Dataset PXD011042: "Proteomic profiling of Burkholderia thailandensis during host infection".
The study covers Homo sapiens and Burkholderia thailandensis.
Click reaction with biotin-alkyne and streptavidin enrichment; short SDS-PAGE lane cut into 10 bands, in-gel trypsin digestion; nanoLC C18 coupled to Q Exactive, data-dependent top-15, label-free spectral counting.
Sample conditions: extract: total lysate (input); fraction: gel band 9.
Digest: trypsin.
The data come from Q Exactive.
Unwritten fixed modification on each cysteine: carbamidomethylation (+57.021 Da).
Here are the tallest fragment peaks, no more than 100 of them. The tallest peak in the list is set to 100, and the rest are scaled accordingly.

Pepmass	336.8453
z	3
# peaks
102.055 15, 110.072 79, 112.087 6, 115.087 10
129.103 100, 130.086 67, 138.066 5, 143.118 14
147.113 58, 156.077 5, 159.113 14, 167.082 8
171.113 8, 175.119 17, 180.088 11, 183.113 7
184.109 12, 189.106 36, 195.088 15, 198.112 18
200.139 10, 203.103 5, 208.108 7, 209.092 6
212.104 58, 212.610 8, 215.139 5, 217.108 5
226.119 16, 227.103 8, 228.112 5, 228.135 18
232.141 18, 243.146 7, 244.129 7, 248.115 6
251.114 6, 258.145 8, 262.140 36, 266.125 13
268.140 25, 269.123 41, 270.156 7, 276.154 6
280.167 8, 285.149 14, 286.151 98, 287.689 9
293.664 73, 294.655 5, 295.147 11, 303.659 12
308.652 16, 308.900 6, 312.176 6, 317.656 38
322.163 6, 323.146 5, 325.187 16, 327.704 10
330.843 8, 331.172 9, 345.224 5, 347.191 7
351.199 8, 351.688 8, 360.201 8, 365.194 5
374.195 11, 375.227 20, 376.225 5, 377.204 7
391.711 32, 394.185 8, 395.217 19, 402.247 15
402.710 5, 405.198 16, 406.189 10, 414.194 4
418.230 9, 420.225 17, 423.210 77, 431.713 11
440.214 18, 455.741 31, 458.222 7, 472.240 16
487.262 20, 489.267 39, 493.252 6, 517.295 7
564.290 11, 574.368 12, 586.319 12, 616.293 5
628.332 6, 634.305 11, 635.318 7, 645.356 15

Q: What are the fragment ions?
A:
147.11  y1 +K
262.14  y2 +D
375.23  y3 +L
489.27  y4 +N
586.32  y5 +P
293.66  y5 2+
286.15  b2 +ER
423.21  b3 +H
634.31  b5 +PN
317.66  b5 2+
374.20  b6 2+ +L
431.71  b7 2+ +D
129.10  y1-H2O
130.09  y1-NH3
244.13  y2-H2O
472.24  y4-NH3
285.15  y5-NH3 2+
268.14  b2-H2O
269.12  b2-NH3
405.20  b3-H2O
203.10  b3-H2O 2+
616.29  b5-H2O
308.65  b5-H2O 2+
365.19  b6-H2O 2+
102.06  a1
395.22  a3
330.84  parent-H2O 3+
331.17  parent-NH3 3+
184.11  internal-PN-CO
200.14  internal-NL-CO
212.10  internal-PN
228.14  internal-NL
325.19  internal-PNL
440.21  internal-PNLD
110.07  imm(H)
112.09  imm(R-NH3)

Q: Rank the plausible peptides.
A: ERHPNLDK, high

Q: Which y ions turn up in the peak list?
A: y1, y2, y3, y4 and y5.

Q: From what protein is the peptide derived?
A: Glutathione s-transferase protein (C7S16_2088, A0AAW9CWG2, Burkholderia thailandensis), residues 178 to 185.